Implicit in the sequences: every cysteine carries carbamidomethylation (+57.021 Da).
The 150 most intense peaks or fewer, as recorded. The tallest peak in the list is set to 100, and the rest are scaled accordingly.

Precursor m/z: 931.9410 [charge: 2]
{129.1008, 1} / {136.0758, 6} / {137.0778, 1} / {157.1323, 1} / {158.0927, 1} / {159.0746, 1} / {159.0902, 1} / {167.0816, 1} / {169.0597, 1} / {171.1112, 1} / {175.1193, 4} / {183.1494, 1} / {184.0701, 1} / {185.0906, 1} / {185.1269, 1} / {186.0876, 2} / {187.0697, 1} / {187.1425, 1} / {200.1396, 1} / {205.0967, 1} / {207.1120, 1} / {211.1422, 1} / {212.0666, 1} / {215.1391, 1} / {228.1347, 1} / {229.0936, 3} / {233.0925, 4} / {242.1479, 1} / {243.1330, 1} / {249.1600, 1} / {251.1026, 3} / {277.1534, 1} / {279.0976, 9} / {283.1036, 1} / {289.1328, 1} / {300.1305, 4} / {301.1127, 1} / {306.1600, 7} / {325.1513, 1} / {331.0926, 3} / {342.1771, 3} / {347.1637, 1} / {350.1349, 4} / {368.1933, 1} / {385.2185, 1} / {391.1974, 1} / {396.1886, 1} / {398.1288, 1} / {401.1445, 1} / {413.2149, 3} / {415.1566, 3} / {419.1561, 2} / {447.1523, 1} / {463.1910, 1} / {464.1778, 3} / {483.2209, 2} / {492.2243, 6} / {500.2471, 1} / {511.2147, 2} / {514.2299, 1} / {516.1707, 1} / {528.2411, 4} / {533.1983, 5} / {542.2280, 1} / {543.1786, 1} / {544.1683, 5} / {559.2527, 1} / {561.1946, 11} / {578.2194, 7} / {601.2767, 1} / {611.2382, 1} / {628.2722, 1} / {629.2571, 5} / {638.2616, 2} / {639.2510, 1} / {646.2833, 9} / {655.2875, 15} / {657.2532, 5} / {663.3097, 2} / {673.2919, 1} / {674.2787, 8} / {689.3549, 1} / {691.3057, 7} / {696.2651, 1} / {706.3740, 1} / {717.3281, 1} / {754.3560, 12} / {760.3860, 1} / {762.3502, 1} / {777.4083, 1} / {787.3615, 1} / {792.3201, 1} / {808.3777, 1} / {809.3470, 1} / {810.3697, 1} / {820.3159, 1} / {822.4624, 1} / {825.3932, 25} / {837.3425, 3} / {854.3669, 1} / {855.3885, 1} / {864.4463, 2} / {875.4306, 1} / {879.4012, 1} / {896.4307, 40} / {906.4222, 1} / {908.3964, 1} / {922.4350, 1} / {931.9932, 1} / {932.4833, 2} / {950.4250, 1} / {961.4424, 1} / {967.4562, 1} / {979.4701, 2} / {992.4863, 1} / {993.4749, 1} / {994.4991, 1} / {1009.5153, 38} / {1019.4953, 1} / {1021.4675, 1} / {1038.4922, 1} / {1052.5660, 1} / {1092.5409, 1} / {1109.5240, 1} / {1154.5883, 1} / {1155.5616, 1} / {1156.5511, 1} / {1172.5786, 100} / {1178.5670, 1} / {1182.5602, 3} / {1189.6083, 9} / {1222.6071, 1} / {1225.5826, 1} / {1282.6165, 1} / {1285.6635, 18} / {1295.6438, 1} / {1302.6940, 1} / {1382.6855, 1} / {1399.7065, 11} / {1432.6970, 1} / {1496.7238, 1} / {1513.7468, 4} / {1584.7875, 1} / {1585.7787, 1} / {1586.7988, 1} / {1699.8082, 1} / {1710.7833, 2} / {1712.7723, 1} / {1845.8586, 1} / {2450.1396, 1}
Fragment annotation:
y1	175.12
y2	306.16
y4	492.22
y5	655.29
y6	754.36
y7	825.39
y8	896.43
y9	1009.52
y10	1172.58
y11	1285.66
y12	1399.71
y13	1513.75
y14	1584.79
y15	1699.81
b2	279.10
b3	350.13
b4	464.18
b5	578.22
b6	691.31
b7	854.37
b8	967.46
b9	1038.49
b10	1109.52
y1-NH3	158.09
y2-NH3	289.13
y5-NH3	638.26
y8-NH3	879.40
y9-NH3	992.49
y10-NH3	1155.56
y12-NH3	1382.69
y13-NH3	1496.72
b4-NH3	447.15
b5-NH3	561.19
b6-H2O	673.29
b6-NH3	674.28
b7-NH3	837.34
b8-NH3	950.43
b9-NH3	1021.47
a2	251.10
a6	663.31
internal LA-CO	157.13
internal DA-CO	159.07
internal AV	171.11
internal LA	185.13
internal AN	186.09
internal DA	187.07
internal NI-CO	200.14
internal NI	228.13
internal NN	229.09
internal AAV	242.15
internal IY-CO	249.16
internal IY	277.15
internal ANN	300.13
internal DAN	301.11
internal NNI	342.18
internal NIY	391.20
internal ANNI	413.21
internal DANN	415.16
imm Y	136.08
imm Y 13C	137.08
y9-NH3 13C	993.47
y10-NH3 13C	1156.55
y14 13C	1585.78
y14 13C2	1586.80
Peptide candidates:
#1 YDANNIYLAAVYGEMR	0.99
Elemental formula: C83H123N21O26S
Mass error: +0.3 ppm
Share of listed intensity explained: 77%
Cleavages seen: 14 of 15
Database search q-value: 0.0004
Protein: Porin OmpF (ompF, A0A7H8UKZ6)
Position in protein: 237-252
Measured neutral mass: 1861.867 Da

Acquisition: Sample from Enterobacter cloacae. Protease: trypsin. The spectra were recorded on Q Exactive Plus. Processing: isotope clusters collapsed and converted to charge 1; other peaks left as measured.